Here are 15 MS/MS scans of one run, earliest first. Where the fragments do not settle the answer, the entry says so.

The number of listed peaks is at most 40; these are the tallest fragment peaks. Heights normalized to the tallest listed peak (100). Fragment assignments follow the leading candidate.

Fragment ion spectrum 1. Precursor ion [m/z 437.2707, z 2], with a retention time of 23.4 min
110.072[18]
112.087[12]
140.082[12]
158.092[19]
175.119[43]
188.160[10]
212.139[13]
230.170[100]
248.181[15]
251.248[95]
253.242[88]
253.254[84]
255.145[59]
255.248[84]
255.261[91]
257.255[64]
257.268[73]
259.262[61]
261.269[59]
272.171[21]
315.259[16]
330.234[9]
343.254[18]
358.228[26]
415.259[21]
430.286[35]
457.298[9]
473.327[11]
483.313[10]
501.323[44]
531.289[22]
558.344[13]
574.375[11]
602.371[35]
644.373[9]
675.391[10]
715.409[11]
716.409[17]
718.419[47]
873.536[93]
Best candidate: no peptide assigned

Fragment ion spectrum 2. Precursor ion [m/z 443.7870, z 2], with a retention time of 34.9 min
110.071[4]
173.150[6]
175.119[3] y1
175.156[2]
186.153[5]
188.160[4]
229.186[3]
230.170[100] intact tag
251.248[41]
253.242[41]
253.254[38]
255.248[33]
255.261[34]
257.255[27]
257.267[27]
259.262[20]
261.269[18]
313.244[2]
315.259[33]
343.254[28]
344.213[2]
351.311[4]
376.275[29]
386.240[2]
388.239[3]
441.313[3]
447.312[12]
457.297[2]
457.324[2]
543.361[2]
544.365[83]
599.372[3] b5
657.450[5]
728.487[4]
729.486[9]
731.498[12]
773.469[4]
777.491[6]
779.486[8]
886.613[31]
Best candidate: (+229.16)-AGLAGLR (30%)

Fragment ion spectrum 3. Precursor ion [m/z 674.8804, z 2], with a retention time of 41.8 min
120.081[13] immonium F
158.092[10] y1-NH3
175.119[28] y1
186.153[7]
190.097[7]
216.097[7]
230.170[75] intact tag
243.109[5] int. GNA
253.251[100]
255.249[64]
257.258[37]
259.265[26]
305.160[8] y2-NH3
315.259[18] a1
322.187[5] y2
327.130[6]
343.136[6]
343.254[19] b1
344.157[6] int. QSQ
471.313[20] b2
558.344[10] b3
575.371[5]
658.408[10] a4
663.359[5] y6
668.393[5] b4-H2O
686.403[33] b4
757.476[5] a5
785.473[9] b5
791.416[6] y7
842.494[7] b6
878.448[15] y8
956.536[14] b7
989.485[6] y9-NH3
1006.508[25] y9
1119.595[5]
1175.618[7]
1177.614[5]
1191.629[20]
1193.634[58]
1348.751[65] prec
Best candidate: (+229.16)-IQSQVGNAFR (99%)
Error: +0.0 ppm

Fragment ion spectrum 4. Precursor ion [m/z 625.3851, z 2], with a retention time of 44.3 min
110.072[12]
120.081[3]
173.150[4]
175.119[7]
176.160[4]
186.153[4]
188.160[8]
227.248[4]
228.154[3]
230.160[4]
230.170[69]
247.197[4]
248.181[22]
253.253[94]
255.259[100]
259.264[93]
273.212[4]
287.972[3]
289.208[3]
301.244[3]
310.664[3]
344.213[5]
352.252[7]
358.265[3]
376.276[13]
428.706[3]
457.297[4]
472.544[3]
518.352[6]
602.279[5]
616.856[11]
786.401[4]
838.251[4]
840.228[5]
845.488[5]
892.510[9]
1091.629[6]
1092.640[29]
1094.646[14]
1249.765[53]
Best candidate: no peptide assigned

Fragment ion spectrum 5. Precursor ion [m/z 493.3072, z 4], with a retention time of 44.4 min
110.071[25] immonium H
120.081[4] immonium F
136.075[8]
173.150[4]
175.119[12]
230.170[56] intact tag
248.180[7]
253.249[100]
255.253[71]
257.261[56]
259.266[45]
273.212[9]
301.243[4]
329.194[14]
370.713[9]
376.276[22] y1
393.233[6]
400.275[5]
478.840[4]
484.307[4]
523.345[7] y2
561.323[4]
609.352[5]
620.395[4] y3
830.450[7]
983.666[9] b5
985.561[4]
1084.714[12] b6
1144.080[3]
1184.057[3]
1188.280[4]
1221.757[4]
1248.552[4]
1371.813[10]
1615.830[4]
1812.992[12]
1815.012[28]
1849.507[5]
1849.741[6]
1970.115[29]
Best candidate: (+229.16)-IK(+229.16)PSVTHEPFK(+229.16) (90%)
Error: +1.4 ppm

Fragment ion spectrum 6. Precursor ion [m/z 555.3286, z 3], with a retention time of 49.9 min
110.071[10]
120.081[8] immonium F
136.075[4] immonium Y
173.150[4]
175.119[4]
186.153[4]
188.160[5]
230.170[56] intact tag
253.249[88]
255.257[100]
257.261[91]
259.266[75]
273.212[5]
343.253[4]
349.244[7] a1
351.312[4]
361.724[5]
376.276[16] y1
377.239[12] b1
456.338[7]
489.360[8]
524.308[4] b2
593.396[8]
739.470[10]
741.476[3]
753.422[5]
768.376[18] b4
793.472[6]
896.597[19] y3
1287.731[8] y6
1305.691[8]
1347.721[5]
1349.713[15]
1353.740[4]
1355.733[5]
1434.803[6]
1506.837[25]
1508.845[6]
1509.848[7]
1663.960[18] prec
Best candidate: (+229.16)-FFEDYK(+229.16)K(+229.16) (90%)
Error: +3.0 ppm

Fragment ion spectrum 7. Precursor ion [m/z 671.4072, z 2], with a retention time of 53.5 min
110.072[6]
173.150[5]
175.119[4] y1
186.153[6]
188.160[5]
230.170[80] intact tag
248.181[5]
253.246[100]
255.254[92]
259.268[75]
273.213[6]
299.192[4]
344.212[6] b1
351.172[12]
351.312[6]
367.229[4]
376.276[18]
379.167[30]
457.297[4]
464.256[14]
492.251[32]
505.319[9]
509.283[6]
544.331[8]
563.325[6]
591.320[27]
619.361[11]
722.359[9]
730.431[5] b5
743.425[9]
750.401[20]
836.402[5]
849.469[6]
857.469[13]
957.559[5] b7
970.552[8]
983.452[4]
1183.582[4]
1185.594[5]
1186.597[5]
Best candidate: (+229.16)-NSVSIINLPR (75%)

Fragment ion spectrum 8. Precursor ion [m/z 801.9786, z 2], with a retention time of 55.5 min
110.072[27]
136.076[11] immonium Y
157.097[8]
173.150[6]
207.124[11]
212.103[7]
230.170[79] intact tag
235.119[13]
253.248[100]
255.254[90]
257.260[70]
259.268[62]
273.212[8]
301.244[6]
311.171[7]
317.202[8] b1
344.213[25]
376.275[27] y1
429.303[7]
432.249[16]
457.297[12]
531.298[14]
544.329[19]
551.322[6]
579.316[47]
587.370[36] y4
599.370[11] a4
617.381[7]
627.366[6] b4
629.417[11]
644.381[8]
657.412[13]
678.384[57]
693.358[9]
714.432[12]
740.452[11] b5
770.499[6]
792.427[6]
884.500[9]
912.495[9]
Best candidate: (+229.16)-SPNVIYLPGGK(+229.16) (35%); (+229.16)-NLSRGEGQK(+229.16)R (5%)

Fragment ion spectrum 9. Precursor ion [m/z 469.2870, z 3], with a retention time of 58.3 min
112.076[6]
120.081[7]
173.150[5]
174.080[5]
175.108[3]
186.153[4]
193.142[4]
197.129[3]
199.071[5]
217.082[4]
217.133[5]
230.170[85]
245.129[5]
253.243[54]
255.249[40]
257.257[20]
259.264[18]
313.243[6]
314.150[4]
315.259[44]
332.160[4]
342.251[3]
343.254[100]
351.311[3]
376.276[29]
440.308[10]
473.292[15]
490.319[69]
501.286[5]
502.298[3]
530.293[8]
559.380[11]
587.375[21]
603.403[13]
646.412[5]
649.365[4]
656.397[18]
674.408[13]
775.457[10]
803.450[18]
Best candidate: unknown

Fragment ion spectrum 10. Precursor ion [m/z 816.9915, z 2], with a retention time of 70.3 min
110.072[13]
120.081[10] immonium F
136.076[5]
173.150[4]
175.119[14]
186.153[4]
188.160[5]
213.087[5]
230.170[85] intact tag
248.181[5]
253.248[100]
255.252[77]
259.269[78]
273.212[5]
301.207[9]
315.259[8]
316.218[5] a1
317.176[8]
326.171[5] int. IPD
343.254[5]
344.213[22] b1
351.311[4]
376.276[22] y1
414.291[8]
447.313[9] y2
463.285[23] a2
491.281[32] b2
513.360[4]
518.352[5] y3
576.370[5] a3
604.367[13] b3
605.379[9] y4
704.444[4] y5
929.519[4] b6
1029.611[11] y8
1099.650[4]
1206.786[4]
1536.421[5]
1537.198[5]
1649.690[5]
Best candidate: (+229.16)-NFIPDLVSAAK(+229.16) (99%)
Error: +2.0 ppm

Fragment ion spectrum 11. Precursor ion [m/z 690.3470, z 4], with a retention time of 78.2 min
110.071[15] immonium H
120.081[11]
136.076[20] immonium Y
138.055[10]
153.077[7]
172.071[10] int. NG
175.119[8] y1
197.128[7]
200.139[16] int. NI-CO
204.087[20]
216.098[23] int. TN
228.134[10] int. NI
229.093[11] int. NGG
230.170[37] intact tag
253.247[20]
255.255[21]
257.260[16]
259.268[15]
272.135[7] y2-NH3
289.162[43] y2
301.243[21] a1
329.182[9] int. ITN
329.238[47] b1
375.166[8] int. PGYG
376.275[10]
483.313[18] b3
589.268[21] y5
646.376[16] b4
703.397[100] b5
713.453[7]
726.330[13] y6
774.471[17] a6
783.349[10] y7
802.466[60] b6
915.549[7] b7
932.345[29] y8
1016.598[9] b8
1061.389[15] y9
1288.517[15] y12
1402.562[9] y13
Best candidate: [+229.1629]-VPGYGVITNIINGGIEC[+45.9877]GHGQDNR (90%)

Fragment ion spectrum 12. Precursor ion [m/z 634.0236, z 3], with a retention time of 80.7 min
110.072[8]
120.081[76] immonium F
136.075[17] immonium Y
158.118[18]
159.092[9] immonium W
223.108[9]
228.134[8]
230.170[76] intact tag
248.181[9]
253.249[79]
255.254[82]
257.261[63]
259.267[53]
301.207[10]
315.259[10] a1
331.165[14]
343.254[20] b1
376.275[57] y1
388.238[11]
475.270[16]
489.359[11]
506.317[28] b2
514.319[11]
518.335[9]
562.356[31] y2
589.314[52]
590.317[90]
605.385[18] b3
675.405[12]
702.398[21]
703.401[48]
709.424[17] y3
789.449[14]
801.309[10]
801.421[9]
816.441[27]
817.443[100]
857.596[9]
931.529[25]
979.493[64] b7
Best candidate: (+229.16)-IYVSDGDVLFWK(+229.16) (90%)
Error: -3.1 ppm

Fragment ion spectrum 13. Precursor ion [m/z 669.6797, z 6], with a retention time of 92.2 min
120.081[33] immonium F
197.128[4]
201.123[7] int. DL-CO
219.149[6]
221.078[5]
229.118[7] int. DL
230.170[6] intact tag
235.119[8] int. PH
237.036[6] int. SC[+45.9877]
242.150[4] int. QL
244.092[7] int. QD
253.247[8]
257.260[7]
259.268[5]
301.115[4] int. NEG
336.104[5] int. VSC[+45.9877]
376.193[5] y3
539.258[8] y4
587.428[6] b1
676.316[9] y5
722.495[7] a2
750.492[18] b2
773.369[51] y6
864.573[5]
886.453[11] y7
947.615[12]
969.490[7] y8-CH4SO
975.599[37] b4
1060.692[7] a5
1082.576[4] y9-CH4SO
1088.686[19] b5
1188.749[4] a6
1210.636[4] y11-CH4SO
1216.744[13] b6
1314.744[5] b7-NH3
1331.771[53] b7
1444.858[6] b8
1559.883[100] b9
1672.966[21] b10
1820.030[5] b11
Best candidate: [+229.1629]-K[+229.1629]YPQLQDLDLFVSC[+45.9877]VEINEGALM[+15.9949]LPHYNSR (90%)

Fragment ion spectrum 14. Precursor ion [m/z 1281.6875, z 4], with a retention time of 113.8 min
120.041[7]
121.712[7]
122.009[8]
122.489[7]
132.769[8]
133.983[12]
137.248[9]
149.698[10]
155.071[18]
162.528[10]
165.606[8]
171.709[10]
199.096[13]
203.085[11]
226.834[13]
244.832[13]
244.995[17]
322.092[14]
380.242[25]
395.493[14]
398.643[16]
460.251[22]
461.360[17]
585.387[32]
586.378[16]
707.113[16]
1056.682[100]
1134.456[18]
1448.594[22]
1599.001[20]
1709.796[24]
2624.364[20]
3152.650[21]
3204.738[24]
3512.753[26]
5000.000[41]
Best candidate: no confident match

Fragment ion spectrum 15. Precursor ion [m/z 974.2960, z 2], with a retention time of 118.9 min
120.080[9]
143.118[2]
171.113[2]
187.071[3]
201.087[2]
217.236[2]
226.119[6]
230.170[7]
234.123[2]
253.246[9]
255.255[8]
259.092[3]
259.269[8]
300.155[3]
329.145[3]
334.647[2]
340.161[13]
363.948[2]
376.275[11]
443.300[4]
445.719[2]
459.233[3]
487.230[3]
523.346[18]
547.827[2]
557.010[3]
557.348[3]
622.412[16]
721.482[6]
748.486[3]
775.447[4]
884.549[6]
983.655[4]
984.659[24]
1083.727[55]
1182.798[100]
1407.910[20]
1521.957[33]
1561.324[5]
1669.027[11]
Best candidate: none found
Part of the spectrum fits: (+229.16)-K(+229.16)GQLVVVPQNFVVAEQAGEEEGLEYVVFK(+229.16), charge 4, m/z 974.05; its peaks: 376.28 (y1), 523.35 (y2), 622.41 (y3), 721.48 (y4), 884.55 (y5), 984.66 (b5), 1083.73 (b6), 1182.80 (b7), 1407.91 (b9), 1521.96 (b10), 1669.03 (b11)

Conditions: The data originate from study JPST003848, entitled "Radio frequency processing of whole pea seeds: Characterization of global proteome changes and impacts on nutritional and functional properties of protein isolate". Organism of origin: Lathyrus oleraceus subsp. oleraceus. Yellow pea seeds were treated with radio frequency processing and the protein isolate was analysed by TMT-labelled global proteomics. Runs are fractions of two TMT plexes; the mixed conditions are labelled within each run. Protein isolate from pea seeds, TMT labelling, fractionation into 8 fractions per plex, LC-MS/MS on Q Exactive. Recorded for this sample: material: seed protein isolate. For digestion, trypsin was used. Instrument used: Q Exactive.